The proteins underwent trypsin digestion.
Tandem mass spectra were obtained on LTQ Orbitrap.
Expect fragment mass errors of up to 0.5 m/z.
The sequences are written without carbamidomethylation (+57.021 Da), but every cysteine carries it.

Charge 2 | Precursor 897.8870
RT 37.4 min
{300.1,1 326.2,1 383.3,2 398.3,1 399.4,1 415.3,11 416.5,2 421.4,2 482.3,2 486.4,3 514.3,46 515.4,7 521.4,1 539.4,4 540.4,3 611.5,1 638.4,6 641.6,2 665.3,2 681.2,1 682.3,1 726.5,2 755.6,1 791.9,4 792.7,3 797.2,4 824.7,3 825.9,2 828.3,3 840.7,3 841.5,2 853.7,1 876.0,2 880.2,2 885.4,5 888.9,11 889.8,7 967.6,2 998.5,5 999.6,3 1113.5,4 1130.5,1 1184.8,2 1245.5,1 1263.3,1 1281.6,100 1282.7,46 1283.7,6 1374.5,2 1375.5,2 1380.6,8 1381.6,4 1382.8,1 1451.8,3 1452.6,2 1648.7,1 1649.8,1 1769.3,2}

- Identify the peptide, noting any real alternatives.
  1. DPMAVPADLGYDENCK (almost certain)

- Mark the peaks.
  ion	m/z
y11	1281.6
y11 M+1	1282.7
b5	514.3
p-H2O++	888.9
b4	415.3
y12	1380.6
b5 M+1	515.4
y8	998.5
y7	885.4
y14++	791.9
y9	1113.5
y12 M+1	1381.6
y13	1451.8
a5	486.4
y8 M+1	999.6
y6	828.3
y15++	840.7
y5	665.3
y3	421.4
b15 M+1	1649.8
b15	1648.7
b11	1130.5
b12	1245.5

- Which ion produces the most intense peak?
  The peak at m/z 1281.6 belongs to y11, i.e. the last 11 residues (PADLGYDENCK), charge 1+.

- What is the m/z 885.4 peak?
  The m/z 885.4 peak is y7, meaning the last 7 residues (GYDENCK), charge 1+.

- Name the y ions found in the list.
  y3, y5, y6, y7, y8, y9, y11, y12, y13, y14 and y15.